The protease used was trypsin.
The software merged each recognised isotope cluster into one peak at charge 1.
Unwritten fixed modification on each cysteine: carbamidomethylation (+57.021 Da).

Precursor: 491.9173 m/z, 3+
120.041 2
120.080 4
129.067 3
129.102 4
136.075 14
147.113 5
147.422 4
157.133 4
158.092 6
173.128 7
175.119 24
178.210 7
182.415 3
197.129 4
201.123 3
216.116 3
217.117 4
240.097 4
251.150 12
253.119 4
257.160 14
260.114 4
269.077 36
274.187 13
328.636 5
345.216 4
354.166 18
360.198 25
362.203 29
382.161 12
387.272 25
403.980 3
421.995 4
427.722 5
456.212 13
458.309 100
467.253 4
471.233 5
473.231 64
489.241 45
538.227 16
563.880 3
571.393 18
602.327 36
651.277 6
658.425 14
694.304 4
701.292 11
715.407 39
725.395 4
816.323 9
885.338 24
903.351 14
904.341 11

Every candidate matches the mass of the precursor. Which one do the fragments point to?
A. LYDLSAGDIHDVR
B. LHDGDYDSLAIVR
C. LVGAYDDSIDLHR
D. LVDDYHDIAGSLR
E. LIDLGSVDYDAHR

Answer: B

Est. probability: 99%
What each peak is: [(136.08, "imm Y"), (158.09, "y1-NH3"), (173.13, "internal SL-CO"), (175.12, "y1"), (201.12, "internal SL"), (251.15, "b2"), (257.16, "y2-NH3"), (274.19, "y2"), (387.27, "y3"), (458.31, "y4"), (538.23, "b5"), (571.39, "y5"), (658.43, "y6"), (701.29, "b6"), (816.32, "b7"), (885.34, "b8-H2O"), (903.35, "b8")]